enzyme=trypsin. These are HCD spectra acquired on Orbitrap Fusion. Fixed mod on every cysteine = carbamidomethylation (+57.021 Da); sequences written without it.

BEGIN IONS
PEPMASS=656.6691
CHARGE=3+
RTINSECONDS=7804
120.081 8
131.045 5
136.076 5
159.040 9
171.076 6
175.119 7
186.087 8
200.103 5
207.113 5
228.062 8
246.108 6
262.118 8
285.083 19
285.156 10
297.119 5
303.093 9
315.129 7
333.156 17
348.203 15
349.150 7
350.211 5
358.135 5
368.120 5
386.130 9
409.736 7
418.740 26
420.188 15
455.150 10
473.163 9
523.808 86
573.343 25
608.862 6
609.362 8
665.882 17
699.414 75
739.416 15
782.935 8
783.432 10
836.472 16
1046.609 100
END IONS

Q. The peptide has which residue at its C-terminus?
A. Arginine (R).

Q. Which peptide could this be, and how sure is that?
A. (carb)-DSGTSFNAVPLHPNTVLR (90%)

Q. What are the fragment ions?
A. 120.081 imm F, 131.045 a1, 159.040 b1, 175.119 y1, 186.087 int NA, 228.062 b2-H2O, 246.108 int SGT, 262.118 int FN, 285.083 b3-H2O, 285.156 int NAV, 303.093 b3, 333.156 int FNA, 348.203 int PLH, 349.150 int SFN, 350.211 y6^2, 386.130 b4-H2O, 409.736 y7-H2O^2, 418.740 y7^2, 420.188 int SFNA, 473.163 b5-H2O, 523.808 y9^2, 573.343 y10^2, 608.862 y11^2, 609.362 y11^2 isotope, 665.882 y12^2, 699.414 y6, 739.416 y13^2, 782.935 y14^2, 783.432 y14^2 isotope, 836.472 y7, 1046.609 y9

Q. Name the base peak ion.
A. Peak m/z 1046.609 -> y9: the last 9 residues (PLHPNTVLR), charge 1+.

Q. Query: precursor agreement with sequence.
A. Error in ppm: -0.3 (calculated m/z 656.6693).